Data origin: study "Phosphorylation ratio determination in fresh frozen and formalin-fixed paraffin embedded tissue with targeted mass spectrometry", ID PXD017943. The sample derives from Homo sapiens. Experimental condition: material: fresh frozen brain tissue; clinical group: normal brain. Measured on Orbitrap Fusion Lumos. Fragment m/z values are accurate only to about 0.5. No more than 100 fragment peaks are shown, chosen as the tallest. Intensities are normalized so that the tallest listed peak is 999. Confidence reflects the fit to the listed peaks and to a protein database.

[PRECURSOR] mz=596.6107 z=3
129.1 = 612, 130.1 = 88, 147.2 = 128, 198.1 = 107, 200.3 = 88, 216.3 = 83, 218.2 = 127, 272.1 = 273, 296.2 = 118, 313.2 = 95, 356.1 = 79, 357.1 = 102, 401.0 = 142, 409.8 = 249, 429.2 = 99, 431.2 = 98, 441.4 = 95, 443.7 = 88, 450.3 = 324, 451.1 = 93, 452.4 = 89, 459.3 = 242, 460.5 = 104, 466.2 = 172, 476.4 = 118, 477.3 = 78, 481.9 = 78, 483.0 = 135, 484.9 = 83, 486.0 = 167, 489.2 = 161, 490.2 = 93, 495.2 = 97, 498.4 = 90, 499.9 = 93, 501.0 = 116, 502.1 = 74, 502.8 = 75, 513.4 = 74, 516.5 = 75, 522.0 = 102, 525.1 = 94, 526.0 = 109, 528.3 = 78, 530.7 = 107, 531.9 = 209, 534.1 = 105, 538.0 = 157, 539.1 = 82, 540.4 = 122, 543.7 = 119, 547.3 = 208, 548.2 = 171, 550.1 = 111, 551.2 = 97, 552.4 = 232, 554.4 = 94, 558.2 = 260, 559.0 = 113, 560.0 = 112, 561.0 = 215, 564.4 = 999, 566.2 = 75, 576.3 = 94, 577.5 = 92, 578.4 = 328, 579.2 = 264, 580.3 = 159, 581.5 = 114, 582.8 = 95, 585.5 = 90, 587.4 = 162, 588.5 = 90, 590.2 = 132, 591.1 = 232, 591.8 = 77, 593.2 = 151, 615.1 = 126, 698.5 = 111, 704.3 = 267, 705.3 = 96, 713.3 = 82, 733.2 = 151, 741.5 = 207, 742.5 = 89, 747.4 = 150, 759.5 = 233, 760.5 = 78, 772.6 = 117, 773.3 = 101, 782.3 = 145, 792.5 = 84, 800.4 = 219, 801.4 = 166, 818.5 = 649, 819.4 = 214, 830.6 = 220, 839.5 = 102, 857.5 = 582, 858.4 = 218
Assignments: y1 +K at 147.2 | y4 +PSK at 459.3 | y6 +SS[Phospho] at 713.3 | y7 +S at 800.4 | y8 +G at 857.5 | y16^2 at 830.6 | b2 +KS at 216.3 | b6 at 576.3 | b7 +Q at 704.3 | b8 +N at 818.5 | b8^2 at 409.8 | y1-18 at 129.1 | y4-18 at 441.4 | y5-98 at 528.3 | y8-98 at 759.5 | b2-18 at 198.1 | b16-98^2 at 772.6 | y9^2 or b10-18^2 at 486.0 | parent-98^3 at 564.4 | b7 iso1 at 705.3 | y8-98 iso1 at 760.5 | b8 iso1 at 819.4 | y8 iso1 at 858.4
Candidate: KSTGDSQNLGSSS[Phospho]PSKK
Confidence in the match: likely
Also possible: KSTGDSQNLGSSSPS[Phospho]KK (long shot); KSTGDSQNLGSS[Phospho]SPSKK (long shot)
From protein: Growth arrest-specific protein 7 (GAS7, O60861)
Observed mass: 1786.810 Da